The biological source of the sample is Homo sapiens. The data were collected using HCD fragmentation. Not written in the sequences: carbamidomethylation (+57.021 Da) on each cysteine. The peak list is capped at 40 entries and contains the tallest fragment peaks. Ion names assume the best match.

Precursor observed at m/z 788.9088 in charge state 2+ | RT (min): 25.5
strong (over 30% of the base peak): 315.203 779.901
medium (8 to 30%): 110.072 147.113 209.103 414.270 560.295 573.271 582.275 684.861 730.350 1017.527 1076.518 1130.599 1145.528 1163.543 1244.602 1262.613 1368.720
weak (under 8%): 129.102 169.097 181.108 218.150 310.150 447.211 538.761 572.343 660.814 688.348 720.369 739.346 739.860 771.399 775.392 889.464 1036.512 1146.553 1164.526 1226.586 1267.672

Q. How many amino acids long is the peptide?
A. 15 amino acid residues.

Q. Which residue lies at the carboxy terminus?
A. Lysine, written K.

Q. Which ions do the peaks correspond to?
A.
- 315.20: y3
- 779.90: p-H2O++
- 1244.60: b12-H2O
- 1262.61: b12
- 209.10: b2
- 573.27: b11-H2O++
- 684.86: y13++
- 1017.53: y10
- 1145.53: b11-H2O
- 1163.54: b11
- 560.30: b5
- 582.28: b11++
- 1076.52: b10
- 147.11: y1
- 1368.72: y13
- 414.27: y4
- 110.07: immonium H
- 1130.60: y11
- 688.35: b6
- 218.15: y2
- 310.15: b3
- 129.10: y1-H2O
- 1267.67: y12
- 538.76: b10++
- 775.39: b7
- 169.10: int. PA
- 889.46: y9
- 447.21: b4
- 572.34: y6
- 720.37: y14++
- 181.11: a2

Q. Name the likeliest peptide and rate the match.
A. HATHLQSTEASVPAK
How sure: 99%

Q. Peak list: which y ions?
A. y1, y2, y3, y4, y6, y9, y10, y11, y12, y13 and y14.

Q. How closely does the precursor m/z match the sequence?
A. Calculated m/z: 788.9075; error: +1.6 ppm.

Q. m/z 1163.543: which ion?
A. m/z 1163.543 is b11: the first 11 residues (HATHLQSTEAS), charge 1+.

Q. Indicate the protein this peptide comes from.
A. Homeobox protein TGIF2LX (TGIF2LX, Q8IUE1), residues 131 to 145; it is shared, with other genes numbering 1.